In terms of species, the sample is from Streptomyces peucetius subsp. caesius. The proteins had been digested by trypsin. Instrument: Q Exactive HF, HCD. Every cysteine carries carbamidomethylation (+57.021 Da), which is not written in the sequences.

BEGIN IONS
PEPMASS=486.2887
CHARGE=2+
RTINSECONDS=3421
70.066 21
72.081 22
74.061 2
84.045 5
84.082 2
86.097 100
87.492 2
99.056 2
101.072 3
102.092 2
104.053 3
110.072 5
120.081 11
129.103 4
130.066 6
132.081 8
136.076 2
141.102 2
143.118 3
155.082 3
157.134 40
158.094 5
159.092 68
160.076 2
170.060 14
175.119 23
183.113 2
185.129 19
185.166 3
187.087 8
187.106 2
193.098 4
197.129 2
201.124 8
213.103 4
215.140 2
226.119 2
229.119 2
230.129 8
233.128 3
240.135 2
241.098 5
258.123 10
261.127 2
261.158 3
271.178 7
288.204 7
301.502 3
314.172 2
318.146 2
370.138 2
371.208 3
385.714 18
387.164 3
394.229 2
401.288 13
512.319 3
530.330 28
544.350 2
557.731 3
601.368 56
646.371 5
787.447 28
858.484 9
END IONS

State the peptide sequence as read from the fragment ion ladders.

For precursor m/z 486.2887 and charge 2+: neutral mass 970.563 Da.

y series | from C-terminus | start H2O + H+ (19.018):
y1 175.119: +156.101 = R
y2 288.204: +113.085 = L/I
y3 401.288: +113.084 = L/I
y4 530.330: +129.042 = E
y5 601.368: +71.038 = A
y6 787.447: +186.079 = W
y7 858.484: +71.037 = A
How far from the last y ion to MH+? 113.09 = L/I

b series from the N-terminal end, starting value H+ (1.007):
b2 185.129: +184.122 = a gap that fits A + L/I (order open)
b3 371.208: +186.079 = W

The match is the peptide LAWAEILR. Its calculated mass is 970.560 Da. Telling L from I takes more than these masses.

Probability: 99%
Labelled peaks:
m/z 84.045: immonium E-H2O
m/z 86.097: immonium L/I
m/z 157.134: a2
m/z 158.094: y1-NH3
m/z 159.092: immonium W
m/z 175.119: y1
m/z 185.129: b2
m/z 230.129: int AW-CO
m/z 258.123: int AW
m/z 271.178: y2-NH3
m/z 288.204: y2
m/z 314.172: int AEI
m/z 371.208: b3
m/z 385.714: y6-NH3++
m/z 387.164: int WAE
m/z 394.229: y6++
m/z 401.288: y3
m/z 512.319: y4-H2O
m/z 530.330: y4
m/z 601.368: y5
m/z 787.447: y6
m/z 858.484: y7